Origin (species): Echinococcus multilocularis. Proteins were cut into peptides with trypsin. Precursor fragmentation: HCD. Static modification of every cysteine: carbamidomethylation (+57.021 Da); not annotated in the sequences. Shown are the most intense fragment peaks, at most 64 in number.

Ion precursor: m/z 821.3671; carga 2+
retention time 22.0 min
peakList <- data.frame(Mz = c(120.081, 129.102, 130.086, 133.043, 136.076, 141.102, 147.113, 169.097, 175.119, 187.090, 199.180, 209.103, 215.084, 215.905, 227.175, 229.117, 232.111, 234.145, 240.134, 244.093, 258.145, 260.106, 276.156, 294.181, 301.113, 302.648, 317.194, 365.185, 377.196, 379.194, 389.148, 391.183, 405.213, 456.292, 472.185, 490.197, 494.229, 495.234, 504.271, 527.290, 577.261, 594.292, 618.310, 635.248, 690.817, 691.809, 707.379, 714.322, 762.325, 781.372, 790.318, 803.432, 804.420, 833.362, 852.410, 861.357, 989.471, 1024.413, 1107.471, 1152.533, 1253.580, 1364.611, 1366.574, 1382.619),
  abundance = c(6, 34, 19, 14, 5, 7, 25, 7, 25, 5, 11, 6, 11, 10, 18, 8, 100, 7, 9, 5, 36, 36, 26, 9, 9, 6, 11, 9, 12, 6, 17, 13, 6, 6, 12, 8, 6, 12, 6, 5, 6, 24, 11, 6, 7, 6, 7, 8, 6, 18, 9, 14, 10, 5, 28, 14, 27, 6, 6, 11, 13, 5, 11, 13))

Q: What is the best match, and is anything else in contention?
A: CVETYHAYNLDEK
Reliability: very strong
Runners-up: nothing close

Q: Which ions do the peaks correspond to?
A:
129.102	y1-H2O
130.086	y1-NH3
133.043	a1
136.076	Y immonium
147.113	y1
209.103	internal-HA
229.117	internal-VE
232.111	a2
258.145	y2-H2O
260.106	b2
276.156	y2
389.148	b3
391.183	y3
472.185	b4-H2O
490.197	b4
495.234	y8(2+)
504.271	y4
618.310	y5
635.248	b5-H2O
691.809	y11(2+)
762.325	a6
781.372	y6
790.318	b6
833.362	a7
852.410	y7
861.357	b7
989.471	y8
1024.413	b8
1152.533	y9
1253.580	y10
1364.611	y11-H2O
1366.574	b11
1382.619	y11